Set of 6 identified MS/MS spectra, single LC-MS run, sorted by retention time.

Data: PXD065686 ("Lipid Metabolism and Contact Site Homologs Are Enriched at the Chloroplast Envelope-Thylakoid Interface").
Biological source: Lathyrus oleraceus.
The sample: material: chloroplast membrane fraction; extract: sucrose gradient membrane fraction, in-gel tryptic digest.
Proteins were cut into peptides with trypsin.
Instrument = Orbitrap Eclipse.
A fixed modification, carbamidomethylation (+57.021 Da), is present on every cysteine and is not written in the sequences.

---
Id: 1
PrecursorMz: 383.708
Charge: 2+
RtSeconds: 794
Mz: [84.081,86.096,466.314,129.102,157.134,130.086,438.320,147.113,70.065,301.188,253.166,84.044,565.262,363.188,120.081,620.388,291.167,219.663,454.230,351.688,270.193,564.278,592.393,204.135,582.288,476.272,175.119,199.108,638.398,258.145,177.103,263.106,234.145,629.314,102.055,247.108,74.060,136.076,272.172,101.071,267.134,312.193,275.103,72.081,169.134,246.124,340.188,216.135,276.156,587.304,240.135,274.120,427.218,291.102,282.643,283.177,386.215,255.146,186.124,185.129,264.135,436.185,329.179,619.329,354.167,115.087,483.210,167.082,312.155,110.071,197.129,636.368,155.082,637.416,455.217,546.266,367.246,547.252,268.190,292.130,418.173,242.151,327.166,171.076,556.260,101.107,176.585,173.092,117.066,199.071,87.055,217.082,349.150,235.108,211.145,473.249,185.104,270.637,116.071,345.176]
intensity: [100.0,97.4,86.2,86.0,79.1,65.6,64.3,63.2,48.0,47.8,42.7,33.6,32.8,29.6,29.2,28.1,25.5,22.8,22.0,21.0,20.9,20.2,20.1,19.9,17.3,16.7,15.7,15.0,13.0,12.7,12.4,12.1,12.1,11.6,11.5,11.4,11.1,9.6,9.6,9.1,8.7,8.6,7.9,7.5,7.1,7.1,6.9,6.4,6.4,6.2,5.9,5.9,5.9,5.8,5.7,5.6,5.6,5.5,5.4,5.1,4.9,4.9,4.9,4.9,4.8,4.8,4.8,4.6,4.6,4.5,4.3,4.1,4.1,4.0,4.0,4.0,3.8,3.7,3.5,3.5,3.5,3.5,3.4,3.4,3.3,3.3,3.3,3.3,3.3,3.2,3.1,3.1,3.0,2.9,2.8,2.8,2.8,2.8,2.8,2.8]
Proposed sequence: AIQYGSK
Probability correct: 99%
Marked peaks:
- Q-NH3 immonium, 84.04
- K-NH3 immonium, 84.08
- L/I immonium, 86.10
- Q immonium, 101.07
- K immonium, 101.11
- y1-H2O+, 129.10
- y1-NH3+, 130.09
- Y immonium, 136.08
- y1+, 147.11
- a2+, 157.13
- b2+, 185.13
- y2-H2O+, 216.14
- y2+, 234.15
- y5-H2O++, 282.64
- y3+, 291.17
- internal QYG, 349.15
- internal QYGS, 436.19
- y4+, 454.23
- y5-H2O+, 564.28
- y5-NH3+, 565.26
- y5+, 582.29

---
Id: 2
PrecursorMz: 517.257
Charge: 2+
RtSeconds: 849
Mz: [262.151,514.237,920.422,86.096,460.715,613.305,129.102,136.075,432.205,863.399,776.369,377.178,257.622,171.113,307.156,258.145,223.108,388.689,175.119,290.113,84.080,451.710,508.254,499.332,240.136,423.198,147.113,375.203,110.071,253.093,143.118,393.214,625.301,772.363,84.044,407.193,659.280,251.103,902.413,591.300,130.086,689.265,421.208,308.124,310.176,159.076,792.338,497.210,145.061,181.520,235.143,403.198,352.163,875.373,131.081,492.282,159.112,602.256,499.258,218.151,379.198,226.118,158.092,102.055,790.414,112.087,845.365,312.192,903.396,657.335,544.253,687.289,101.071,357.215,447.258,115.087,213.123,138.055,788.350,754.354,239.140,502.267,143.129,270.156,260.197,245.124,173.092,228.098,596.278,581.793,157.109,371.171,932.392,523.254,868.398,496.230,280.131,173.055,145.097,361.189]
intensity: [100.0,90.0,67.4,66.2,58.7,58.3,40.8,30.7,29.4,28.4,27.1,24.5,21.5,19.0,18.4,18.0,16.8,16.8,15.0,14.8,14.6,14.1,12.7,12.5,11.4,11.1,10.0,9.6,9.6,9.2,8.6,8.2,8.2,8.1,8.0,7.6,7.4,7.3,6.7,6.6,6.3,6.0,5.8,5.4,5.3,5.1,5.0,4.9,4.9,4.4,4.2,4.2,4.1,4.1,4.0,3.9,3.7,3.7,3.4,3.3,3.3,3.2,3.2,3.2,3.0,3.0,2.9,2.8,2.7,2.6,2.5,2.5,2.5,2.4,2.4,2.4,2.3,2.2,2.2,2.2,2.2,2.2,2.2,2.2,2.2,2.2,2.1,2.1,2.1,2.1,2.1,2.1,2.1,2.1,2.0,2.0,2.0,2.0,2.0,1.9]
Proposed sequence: IGSYVHDSR
Probability correct: 99%
Marked peaks:
- L/I immonium, 86.10
- H immonium, 110.07
- R-NH3 immonium, 112.09
- Y immonium, 136.08
- a2+, 143.12
- internal GS, 145.06
- y1-H2O+, 157.11
- y1-NH3+, 158.09
- b2+, 171.11
- y1+, 175.12
- internal SY-CO, 223.11
- b3-H2O+, 240.14
- y2-NH3+, 245.12
- internal SY, 251.10
- internal HD, 253.09
- y4++, 257.62
- b3+, 258.15
- y2+, 262.15
- internal GSY-H2O, 290.11
- y5++, 307.16
- internal GSY, 308.12
- internal VHD, 352.16
- y3+, 377.18
- y6++, 388.69
- a4+, 393.21
- b4-H2O+, 403.20
- internal GSYV, 407.19
- b4+, 421.21
- y7-H2O++, 423.20
- y7++, 432.21
- y8-H2O++, 451.71
- y8++, 460.72
- y4-H2O+, 496.23
- y4-NH3+, 497.21
- b5-H2O+, 502.27
- parent-H2O++, 508.25
- y4+, 514.24
- y5-NH3+, 596.28
- y5+, 613.31
- b6+, 657.34
- b7-H2O+, 754.35
- b7+, 772.36
- y6+, 776.37
- y7+, 863.40
- y8-H2O+, 902.41
- y8-NH3+, 903.40
- y8+, 920.42

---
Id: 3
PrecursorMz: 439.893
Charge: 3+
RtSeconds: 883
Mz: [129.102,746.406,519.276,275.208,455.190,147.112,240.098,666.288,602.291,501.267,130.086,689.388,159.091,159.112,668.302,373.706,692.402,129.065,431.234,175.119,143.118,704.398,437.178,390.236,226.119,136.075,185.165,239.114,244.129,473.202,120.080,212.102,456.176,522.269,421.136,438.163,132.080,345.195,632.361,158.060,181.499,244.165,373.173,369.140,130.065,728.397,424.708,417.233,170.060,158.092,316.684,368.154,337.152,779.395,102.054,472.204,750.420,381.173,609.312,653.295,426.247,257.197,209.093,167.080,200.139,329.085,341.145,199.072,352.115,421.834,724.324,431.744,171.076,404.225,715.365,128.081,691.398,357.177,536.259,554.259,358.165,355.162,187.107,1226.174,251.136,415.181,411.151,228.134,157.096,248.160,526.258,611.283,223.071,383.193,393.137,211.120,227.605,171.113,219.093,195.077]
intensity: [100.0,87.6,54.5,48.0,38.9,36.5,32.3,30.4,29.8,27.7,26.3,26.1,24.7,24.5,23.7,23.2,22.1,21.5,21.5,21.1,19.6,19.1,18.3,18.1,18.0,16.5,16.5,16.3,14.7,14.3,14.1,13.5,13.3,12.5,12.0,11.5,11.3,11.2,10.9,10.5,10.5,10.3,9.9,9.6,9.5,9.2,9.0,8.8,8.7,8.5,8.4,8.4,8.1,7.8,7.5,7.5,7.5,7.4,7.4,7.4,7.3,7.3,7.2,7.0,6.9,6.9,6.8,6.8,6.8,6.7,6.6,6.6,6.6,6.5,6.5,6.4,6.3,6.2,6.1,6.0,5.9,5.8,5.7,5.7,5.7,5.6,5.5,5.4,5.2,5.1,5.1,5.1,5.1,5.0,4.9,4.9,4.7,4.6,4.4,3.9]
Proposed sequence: QQESVGGIEDKK
Probability correct: 99%
Marked peaks:
- E immonium, 102.05
- y1-H2O+, 129.10
- y1-NH3+, 130.09
- internal GI-CO, 143.12
- y1+, 147.11
- internal VG, 157.10
- internal GI, 171.11
- y3-NH3++, 187.11
- internal GGI, 228.13
- b2-H2O+, 239.11
- b2-NH3+, 240.10
- internal DK, 244.13
- y4-H2O++, 251.14
- y2-H2O+, 257.20
- y2+, 275.21
- y5++, 316.68
- y6++, 345.20
- internal EDK-H2O, 355.16
- internal GGIE, 357.18
- b3-H2O+, 368.15
- b3-NH3+, 369.14
- internal EDK, 373.17
- y7++, 373.71
- y3+, 390.24
- internal GIED, 415.18
- b4-H2O+, 455.19
- b4-NH3+, 456.18
- b4+, 473.20
- y4-H2O+, 501.27
- y4+, 519.28
- y10-H2O++, 522.27
- b5-H2O+, 554.26
- b6-H2O+, 611.28
- y5+, 632.36
- b7-H2O+, 668.30
- y6+, 689.39
- y7-H2O+, 728.40
- y7+, 746.41

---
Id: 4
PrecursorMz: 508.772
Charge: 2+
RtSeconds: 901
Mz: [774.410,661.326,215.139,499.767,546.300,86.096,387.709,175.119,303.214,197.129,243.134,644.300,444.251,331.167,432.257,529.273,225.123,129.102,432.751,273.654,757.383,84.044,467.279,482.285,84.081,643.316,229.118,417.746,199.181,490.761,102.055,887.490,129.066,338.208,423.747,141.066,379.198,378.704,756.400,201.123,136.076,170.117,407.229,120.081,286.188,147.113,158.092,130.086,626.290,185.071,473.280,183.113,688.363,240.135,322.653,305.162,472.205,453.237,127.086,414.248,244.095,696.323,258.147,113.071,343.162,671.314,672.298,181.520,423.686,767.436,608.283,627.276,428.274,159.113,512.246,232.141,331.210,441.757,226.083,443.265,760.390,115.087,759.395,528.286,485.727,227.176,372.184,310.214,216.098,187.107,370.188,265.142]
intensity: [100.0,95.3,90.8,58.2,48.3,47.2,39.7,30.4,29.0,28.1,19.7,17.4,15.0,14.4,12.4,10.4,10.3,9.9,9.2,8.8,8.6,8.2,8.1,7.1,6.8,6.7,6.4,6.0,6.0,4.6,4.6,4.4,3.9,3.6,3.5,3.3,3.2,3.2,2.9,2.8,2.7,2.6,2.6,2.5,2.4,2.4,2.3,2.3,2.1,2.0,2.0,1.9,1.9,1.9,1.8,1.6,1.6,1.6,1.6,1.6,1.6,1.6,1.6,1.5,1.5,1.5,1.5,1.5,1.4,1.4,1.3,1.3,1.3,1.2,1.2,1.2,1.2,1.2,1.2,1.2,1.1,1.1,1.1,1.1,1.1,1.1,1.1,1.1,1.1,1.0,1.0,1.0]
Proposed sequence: ELLDNEKR
Probability correct: 99%
Marked peaks:
- E-H2O immonium, 84.04
- K-NH3 immonium, 84.08
- L/I immonium, 86.10
- a1+, 102.06
- y1-NH3+, 158.09
- y1+, 175.12
- internal LL-CO, 199.18
- internal LD-CO, 201.12
- a2+, 215.14
- internal NE-CO, 216.10
- b2-H2O+, 225.12
- internal NE-H2O, 226.08
- internal LL, 227.18
- internal LD, 229.12
- internal EK-H2O, 240.14
- b2+, 243.13
- internal NE, 244.10
- internal EK, 258.15
- y4-NH3++, 265.14
- y4++, 273.65
- y2-NH3+, 286.19
- y2+, 303.21
- y5-NH3++, 322.65
- y5++, 331.17
- b3-H2O+, 338.21
- internal LDN, 343.16
- y6-H2O++, 378.70
- y6-NH3++, 379.20
- y6++, 387.71
- y3-H2O+, 414.25
- y3+, 432.26
- y7++, 444.25
- b4-H2O+, 453.24
- internal LDNE, 472.21
- parent-H2O++, 499.77
- y4-H2O+, 528.29
- y4-NH3+, 529.27
- y4+, 546.30
- y5-H2O+, 643.32
- y5-NH3+, 644.30
- y5+, 661.33
- b6-H2O+, 696.32
- y6-H2O+, 756.40
- y6-NH3+, 757.38
- y6+, 774.41
- y7+, 887.49

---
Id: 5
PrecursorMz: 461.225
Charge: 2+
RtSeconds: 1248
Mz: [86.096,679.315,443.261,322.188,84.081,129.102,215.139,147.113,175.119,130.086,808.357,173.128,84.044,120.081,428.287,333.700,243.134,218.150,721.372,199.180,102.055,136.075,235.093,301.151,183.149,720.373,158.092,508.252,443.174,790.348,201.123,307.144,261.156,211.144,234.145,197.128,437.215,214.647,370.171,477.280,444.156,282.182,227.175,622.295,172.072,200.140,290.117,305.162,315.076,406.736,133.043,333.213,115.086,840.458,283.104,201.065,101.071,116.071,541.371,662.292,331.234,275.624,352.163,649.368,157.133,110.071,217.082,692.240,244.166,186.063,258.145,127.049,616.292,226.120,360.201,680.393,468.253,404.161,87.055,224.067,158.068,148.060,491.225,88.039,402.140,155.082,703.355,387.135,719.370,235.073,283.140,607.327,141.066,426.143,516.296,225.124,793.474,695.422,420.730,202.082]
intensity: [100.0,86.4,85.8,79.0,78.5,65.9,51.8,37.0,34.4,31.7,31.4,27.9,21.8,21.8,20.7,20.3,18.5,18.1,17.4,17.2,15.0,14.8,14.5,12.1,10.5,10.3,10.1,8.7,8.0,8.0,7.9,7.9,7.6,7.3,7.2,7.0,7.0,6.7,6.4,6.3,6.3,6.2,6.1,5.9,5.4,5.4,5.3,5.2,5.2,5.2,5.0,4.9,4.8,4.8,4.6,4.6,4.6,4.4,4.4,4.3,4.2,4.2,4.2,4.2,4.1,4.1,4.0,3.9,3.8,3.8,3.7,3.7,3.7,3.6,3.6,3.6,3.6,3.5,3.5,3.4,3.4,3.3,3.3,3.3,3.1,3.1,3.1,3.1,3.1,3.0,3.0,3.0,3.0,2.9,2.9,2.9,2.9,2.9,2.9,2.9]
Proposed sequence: LEGNADFR
Probability correct: 99%
Marked peaks:
- E-H2O immonium, 84.04
- L/I immonium, 86.10
- N immonium, 87.06
- D immonium, 88.04
- E immonium, 102.06
- F immonium, 120.08
- y1-NH3+, 158.09
- y1+, 175.12
- a2+, 215.14
- b2-H2O+, 225.12
- b2+, 243.13
- y2-NH3+, 305.16
- y2+, 322.19
- y3+, 437.22
- y4-NH3+, 491.23
- y4+, 508.25
- y5+, 622.30
- y6-NH3+, 662.29
- y6+, 679.32
- y7-H2O+, 790.35
- y7+, 808.36

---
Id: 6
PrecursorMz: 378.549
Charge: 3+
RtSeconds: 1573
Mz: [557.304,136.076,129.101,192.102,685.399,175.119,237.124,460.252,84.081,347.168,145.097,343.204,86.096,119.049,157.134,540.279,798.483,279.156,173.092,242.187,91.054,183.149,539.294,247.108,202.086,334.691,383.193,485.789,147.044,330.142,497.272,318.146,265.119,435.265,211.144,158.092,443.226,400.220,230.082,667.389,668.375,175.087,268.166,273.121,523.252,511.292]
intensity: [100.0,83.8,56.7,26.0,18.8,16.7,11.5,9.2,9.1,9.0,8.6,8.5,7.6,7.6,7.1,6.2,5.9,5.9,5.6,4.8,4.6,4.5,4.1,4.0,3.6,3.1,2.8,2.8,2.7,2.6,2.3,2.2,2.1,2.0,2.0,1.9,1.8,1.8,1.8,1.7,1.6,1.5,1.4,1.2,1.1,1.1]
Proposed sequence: YTAIKPLGDR
Probability correct: 99%
Marked peaks:
- K-NH3 immonium, 84.08
- L/I immonium, 86.10
- Y immonium, 136.08
- internal TA-CO, 145.10
- y1-NH3+, 158.09
- internal TA, 173.09
- y1+, 175.12
- internal PL-CO, 183.15
- internal PL, 211.14
- a2+, 237.12
- internal IK, 242.19
- b2-H2O+, 247.11
- b2+, 265.12
- internal PLG, 268.17
- y2-NH3+, 273.12
- y5++, 279.16
- b3-H2O+, 318.15
- y3-NH3+, 330.14
- y6-NH3++, 334.69
- y6++, 343.20
- y3+, 347.17
- internal PLGD, 383.19
- y8++, 435.27
- y4-NH3+, 443.23
- y4+, 460.25
- y9++, 485.79
- y5-H2O+, 539.29
- y5-NH3+, 540.28
- y5+, 557.30
- y6-H2O+, 667.39
- y6-NH3+, 668.38
- y6+, 685.40
- y7+, 798.48